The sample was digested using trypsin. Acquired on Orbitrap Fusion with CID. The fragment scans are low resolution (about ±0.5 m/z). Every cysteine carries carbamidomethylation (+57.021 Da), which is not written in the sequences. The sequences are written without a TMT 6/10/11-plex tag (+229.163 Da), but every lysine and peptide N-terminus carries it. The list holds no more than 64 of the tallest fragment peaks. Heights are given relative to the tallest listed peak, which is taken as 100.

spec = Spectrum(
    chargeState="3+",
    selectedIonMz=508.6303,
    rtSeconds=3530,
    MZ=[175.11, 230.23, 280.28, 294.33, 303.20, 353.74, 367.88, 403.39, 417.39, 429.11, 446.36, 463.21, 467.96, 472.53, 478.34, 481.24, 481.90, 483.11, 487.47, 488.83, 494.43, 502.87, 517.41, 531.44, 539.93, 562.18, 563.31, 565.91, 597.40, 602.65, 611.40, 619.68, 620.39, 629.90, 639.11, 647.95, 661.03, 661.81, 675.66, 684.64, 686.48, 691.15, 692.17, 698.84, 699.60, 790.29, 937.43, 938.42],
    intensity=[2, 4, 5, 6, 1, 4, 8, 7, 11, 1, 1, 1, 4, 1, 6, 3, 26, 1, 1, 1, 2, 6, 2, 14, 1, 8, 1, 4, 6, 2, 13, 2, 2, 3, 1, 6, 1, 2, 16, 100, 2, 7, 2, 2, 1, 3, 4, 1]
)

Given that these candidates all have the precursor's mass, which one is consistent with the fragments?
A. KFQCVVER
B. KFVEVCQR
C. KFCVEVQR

B
Looking at matched b and y ions, we get 7 for A, 14 for B and 11 for C.

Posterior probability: 99%
Ions assigned:
| m/z | ion |
|---|---|
| 175.11 | y1 +R |
| 562.18 | y4 +VCQ |
| 691.15 | y5 +E |
| 790.29 | y6 +V |
| 937.43 | y7 +F |
| 294.33 | b1++ +K |
| 367.88 | b2++ +F |
| 417.39 | b3++ +V |
| 481.90 | b4++ +E |
| 531.44 | b5++ +V |
| 611.40 | b6++ +C |
| 675.66 | b7++ +Q |
| 563.31 | y4 M+1 |
| 692.17 | y5 M+1 |
| 938.42 | y7 M+1 |